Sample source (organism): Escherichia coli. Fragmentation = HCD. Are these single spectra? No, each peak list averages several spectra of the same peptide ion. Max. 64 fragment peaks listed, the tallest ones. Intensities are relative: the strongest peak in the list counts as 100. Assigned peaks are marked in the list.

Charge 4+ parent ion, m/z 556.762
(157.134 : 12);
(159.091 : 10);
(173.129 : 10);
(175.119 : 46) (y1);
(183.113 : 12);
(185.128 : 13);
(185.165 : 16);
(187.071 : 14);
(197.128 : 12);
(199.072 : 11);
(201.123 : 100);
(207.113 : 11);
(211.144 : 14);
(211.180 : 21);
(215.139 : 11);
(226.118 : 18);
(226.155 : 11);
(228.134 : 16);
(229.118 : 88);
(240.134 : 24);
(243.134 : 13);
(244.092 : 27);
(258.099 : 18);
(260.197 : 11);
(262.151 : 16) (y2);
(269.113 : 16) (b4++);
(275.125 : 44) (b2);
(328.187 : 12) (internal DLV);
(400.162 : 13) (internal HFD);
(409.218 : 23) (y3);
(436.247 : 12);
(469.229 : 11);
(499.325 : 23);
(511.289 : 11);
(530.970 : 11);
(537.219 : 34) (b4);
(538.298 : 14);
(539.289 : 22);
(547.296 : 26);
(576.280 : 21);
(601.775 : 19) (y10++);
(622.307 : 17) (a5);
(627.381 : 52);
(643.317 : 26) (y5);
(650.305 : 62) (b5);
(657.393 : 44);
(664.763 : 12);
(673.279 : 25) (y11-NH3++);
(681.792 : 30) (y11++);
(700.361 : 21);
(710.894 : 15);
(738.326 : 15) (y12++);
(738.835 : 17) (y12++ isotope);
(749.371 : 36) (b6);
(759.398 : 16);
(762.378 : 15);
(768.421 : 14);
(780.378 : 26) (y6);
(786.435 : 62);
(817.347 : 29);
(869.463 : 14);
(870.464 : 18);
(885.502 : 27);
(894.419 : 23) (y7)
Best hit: HHFDLVIC[+57.0215]GNHNHSFFSR
Posterior probability: 99%
Next best: nothing close
Modified residues: carbamidomethylation on C8
Chemical formula: C99H138N32O26S
Theoretical neutral mass: 2223.0181 Da
Explained intensity: 34%
Bond coverage: 12 of 17
Organism: Escherichia coli
Residues the ladder does not order: F3-D4, G9-H11, S14-F15